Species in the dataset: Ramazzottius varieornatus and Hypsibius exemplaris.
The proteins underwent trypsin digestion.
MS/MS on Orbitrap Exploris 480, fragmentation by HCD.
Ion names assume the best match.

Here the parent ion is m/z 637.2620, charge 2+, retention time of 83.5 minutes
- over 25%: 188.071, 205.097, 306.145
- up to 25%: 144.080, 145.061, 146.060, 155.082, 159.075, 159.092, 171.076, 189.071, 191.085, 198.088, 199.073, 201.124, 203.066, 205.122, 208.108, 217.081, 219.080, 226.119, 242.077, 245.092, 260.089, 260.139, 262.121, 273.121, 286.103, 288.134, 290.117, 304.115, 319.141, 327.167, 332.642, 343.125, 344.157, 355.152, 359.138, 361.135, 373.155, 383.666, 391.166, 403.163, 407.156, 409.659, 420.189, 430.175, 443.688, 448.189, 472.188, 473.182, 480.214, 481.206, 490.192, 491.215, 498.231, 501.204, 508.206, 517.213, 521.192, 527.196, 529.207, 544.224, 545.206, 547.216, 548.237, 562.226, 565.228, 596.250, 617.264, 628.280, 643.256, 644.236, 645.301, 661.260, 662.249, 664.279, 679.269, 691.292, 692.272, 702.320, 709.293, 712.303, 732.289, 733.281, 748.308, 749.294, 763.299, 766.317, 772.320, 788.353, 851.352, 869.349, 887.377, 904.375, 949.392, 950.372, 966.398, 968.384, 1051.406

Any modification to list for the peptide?
The answer is yes: oxidation on M1.

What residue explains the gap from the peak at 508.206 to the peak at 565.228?
The peaks are 57.022 apart, matching glycine (G) with residue mass 57.021.

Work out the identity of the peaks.
205.10 = y(1)+ +W; 306.15 = y(2)+ +T; 508.21 = y(4)+ +SD; 565.23 = y(5)+ +G; 712.30 = y(6)+ +F; 219.08 = b(2)+ +M[Oxidation]A; 290.12 = b(3)+ +A; 391.17 = b(4)+ +T; 448.19 = b(5)+ +G; 562.23 = b(6)+ +N; 709.29 = b(7)+ +F; 766.32 = b(8)+ +G; 968.38 = b(10)+ +SD; 288.13 = y(2)-H2O+; 403.16 = y(3)-H2O+; 490.19 = y(4)-H2O+; 547.22 = y(5)-H2O+; 966.40 = y(9)-H2O+; 155.08 = b(2)-CH4SO+; 226.12 = b(3)-CH4SO+; 327.17 = b(4)-CH4SO+; 373.16 = b(4)-H2O+; 430.18 = b(5)-H2O+; 498.23 = b(6)-CH4SO+; 544.22 = b(6)-H2O+; 545.21 = b(6)-NH3+; 645.30 = b(7)-CH4SO+; 691.29 = b(7)-H2O+; 692.27 = b(7)-NH3+; 702.32 = b(8)-CH4SO+; 748.31 = b(8)-H2O+; 749.29 = b(8)-NH3+; 904.38 = b(10)-CH4SO+; 950.37 = b(10)-H2O+; 1051.41 = b(11)-H2O+; 191.09 = a(2)+; 262.12 = a(3)+; 420.19 = a(5)+; 145.06 = int GS; 159.08 = int TG; 199.07 = int DT-H2O; 203.07 = int SD; 217.08 = int DT; 242.08 = int GSD-H2O; 260.09 = int GSD; 273.12 = int TGN; 286.10 = int SDT-H2O; 304.12 = int SDT; 319.14 = int GNF; 344.16 = int ATGN; 361.14 = int GSDT; 407.16 = int FGSD; 159.09 = immonium W

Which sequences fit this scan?
M[Oxidation]AATGNFGSDTW
Conf.: 0.99

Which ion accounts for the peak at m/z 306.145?
What appears at m/z 306.145 is y(2)+, namely the last 2 residues (TW), charge 1+.